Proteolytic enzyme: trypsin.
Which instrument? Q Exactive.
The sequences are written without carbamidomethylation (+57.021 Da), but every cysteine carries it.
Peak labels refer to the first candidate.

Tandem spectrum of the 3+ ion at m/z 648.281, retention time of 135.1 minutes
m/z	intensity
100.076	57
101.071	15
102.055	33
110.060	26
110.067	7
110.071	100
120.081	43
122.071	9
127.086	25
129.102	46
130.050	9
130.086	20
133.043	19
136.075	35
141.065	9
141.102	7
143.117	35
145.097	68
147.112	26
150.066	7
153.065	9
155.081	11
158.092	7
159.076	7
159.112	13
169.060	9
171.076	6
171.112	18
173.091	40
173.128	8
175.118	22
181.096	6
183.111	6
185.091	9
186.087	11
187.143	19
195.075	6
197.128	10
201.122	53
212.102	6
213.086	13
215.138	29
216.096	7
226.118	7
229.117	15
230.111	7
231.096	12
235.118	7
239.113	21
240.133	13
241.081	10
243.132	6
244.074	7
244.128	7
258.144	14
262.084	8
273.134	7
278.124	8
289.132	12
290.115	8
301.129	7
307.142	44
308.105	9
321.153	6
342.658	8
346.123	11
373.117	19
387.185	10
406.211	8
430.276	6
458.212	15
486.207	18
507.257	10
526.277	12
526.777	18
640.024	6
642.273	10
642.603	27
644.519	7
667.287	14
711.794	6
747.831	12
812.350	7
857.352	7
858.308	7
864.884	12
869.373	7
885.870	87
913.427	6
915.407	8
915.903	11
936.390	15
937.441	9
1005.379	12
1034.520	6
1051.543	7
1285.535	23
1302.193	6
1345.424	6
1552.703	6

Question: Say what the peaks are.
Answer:
m/z 110.071: immonium H
m/z 885.870: y15²⁺
m/z 145.097: a2
m/z 129.102: y1-H2O
m/z 307.142: y2
m/z 120.081: immonium F
m/z 173.091: b2
m/z 136.075: immonium Y
m/z 642.603: precursor-NH3³⁺
m/z 147.112: y1
m/z 1285.535: y10
m/z 130.086: y1-NH3
m/z 133.043: immonium C(cam)
m/z 373.117: internal-PDC
m/z 936.390: y16²⁺
m/z 667.287: y5
m/z 289.132: y2-H2O
m/z 155.081: b2-H2O
m/z 186.087: internal-GGA
m/z 642.273: precursor-H2O³⁺
m/z 507.257: y4
m/z 406.211: y3
m/z 290.115: y2-NH3
m/z 216.096: internal-TGG
m/z 230.111: b3
m/z 857.352: y14²⁺
m/z 711.794: y11²⁺
m/z 212.102: b3-H2O
m/z 913.427: y7

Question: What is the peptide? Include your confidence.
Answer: ATGGAYHPDCFVCTVCK
Reliability: high

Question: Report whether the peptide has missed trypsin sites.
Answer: Missed sites: 0.

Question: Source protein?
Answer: BMA-ZYX-1 (Bma-zyx-1, A0A7I4KHH8), residues 89 to 105.

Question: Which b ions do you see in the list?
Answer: b2 and b3.